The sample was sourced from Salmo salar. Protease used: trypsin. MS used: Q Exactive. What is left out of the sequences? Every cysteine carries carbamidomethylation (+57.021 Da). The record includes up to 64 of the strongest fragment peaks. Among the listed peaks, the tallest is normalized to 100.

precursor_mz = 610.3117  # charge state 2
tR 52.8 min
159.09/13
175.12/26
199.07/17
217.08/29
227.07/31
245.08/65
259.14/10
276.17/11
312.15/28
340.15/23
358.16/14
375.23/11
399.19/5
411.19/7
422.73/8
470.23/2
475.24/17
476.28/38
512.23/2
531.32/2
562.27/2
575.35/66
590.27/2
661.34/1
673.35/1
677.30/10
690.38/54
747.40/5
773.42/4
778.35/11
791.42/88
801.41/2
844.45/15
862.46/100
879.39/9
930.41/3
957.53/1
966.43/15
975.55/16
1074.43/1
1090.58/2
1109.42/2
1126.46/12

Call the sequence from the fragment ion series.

Precursor at m/z 610.3117 and 2+, hence neutral mass 1218.609 Da.

y series, C-terminal end first, starting from the mass of water plus a proton (19.018):
y1 175.12: +156.10 = R
y2 276.17: +101.05 = T
y3 375.23: +99.06 = V
y4 476.28: +101.05 = T
y5 575.35: +99.07 = V
y6 690.38: +115.03 = D
y7 791.42: +101.04 = T
y8 862.46: +71.04 = A
y9 975.55: +113.09 = L/I
y10 1090.58: +115.03 = D
End of the y ladder to MH+: 129.04 = E

The b ions, taken from the N-terminus, build up from a proton (1.007):
b2 245.08: +244.07 = a gap that fits D + E, or M(+15.99) + P (order open)
b3 358.16: +113.08 = L/I

The peptide comes out as EDIATDVTVTR, calculated mass 1218.609 Da. The mass differences alone cannot distinguish L from I.

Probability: 99%
Labelled peaks:
- y1, 175.12
- y2, 276.17
- y3, 375.23
- y4, 476.28
- y5, 575.35
- y6, 690.38
- y7, 791.42
- y8, 862.46
- y9, 975.55
- y10, 1090.58
- b2, 245.08
- b3, 358.16
- y2-NH3, 259.14
- y6-NH3, 673.35
- y7-H2O, 773.42
- y8-H2O, 844.45
- y8-H2O^2+, 422.73
- y9-H2O, 957.53
- b2-H2O, 227.07
- b3-H2O, 340.15
- b4-H2O, 411.19
- b5-H2O, 512.23
- a2, 217.08